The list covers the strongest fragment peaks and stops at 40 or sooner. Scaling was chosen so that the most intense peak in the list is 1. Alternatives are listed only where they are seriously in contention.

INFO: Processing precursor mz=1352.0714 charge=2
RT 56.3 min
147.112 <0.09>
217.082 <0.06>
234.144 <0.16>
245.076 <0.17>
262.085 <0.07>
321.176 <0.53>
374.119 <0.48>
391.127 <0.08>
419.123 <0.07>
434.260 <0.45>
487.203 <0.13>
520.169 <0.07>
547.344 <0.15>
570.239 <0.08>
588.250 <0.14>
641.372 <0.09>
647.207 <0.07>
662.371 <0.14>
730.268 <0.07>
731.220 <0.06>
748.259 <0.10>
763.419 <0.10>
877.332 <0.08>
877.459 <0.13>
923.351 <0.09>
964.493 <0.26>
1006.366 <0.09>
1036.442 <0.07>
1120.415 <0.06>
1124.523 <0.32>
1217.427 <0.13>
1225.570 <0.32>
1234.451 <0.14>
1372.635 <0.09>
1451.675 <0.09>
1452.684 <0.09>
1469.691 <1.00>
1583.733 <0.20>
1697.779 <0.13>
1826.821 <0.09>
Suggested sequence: DEEITC[+57.0215]EENNPFTC[+57.0215]SNTDILSSK 0.99
Calculated monoisotopic mass: 2702.1324 Da
Backbone bonds with an ion: 20 of 22
Order taken from the database: D1-E2, C6-E7
Assigned peaks:
| m/z | ion |
|---|---|
| 147.112 | y(1) |
| 217.082 | a(2) |
| 234.144 | y(2) |
| 245.076 | b(2) |
| 262.085 | internal TC[+57.0215] |
| 321.176 | y(3) |
| 374.119 | b(3) |
| 391.127 | internal TC[+57.0215]E |
| 419.123 | internal C[+57.0215]EE |
| 434.260 | y(4) |
| 487.203 | b(4) |
| 520.169 | internal TC[+57.0215]EE |
| 547.344 | y(5) |
| 570.239 | b(5)-H2O |
| 588.250 | b(5) |
| 662.371 | y(6) |
| 730.268 | b(6)-H2O |
| 763.419 | y(7) |
| 877.459 | y(8) |
| 964.493 | y(9) |
| 1006.366 | b(8) |
| 1120.415 | b(9) |
| 1124.523 | y(10) |
| 1217.427 | b(10)-NH3 |
| 1225.570 | y(11) |
| 1234.451 | b(10) |
| 1372.635 | y(12) |
| 1451.675 | y(13)-H2O |
| 1452.684 | y(13)-H2O isotope |
| 1469.691 | y(13) |
| 1583.733 | y(14) |
| 1697.779 | y(15) |
| 1826.821 | y(16) |

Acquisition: Experimental condition: organism: Brassica napus; material: rapeseed protein isolate; extract: alkaline extraction, acid precipitation, soluble at pH 7.2, ultrafiltration 3 kDa. The protease used was trypsin. The peptide ions were fragmented by HCD; the mass spectrometer was Orbitrap Exploris 480.